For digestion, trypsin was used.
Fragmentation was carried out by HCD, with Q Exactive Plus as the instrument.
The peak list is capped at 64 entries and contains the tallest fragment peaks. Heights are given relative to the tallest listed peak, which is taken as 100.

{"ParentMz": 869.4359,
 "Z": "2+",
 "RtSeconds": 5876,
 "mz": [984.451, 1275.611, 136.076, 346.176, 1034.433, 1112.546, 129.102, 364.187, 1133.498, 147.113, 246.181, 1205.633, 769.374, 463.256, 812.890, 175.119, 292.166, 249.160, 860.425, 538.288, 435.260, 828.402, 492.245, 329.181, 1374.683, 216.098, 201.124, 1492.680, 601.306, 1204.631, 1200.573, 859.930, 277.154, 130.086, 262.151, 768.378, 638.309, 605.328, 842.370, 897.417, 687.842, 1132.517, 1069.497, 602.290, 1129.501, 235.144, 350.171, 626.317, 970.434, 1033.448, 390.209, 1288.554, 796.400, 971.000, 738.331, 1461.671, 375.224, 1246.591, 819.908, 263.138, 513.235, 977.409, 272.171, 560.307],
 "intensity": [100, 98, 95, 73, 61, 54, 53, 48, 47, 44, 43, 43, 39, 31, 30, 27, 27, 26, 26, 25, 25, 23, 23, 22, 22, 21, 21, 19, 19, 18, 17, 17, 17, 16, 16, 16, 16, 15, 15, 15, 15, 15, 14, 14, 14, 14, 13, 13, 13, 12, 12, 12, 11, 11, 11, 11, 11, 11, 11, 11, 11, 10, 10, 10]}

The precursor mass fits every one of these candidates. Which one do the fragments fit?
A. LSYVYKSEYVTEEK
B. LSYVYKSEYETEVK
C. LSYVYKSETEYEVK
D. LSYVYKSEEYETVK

C, namely LSYVYKSETEYEVK.

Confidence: high, 99%
What each peak is:
* 129.10 = y1-H2O+
* 130.09 = y1-NH3+
* 136.08 = Y immonium
* 147.11 = y1+
* 201.12 = b2+
* 235.14 = internal YV-CO
* 246.18 = y2+
* 263.14 = internal YV
* 292.17 = internal YK
* 346.18 = b3-H2O+
* 350.17 = internal SYV
* 364.19 = b3+
* 375.22 = y3+
* 435.26 = a4+
* 463.26 = b4+
* 513.24 = internal SYVY
* 538.29 = y4+
* 626.32 = b5+
* 638.31 = y10++
* 687.84 = y11++
* 738.33 = b12-NH3++
* 768.38 = y6+
* 769.37 = y12++
* 812.89 = y13++
* 860.43 = p-H2O++
* 897.42 = y7+
* 984.45 = y8+
* 1112.55 = y9+
* 1200.57 = b10+
* 1275.61 = y10+
* 1374.68 = y11+
* 1492.68 = b12+